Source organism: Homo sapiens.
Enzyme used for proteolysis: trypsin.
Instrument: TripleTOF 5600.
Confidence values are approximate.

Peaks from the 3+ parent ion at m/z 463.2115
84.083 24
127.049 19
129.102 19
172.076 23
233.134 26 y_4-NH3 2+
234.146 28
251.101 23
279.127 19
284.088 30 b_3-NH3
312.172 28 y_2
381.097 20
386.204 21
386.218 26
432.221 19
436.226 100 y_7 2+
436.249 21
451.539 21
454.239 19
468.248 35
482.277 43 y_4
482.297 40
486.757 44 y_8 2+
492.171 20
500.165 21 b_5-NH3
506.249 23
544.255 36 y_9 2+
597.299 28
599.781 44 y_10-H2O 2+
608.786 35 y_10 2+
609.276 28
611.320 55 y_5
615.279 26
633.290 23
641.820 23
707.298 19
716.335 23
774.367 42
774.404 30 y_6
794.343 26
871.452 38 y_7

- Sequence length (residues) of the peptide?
  12 residues long.

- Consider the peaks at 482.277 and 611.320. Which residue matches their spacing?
  Here the gap is 129.043, a match for glutamate (E) with its residue mass of 129.043.

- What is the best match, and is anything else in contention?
  - GNEDTPYEAVHR [almost certain]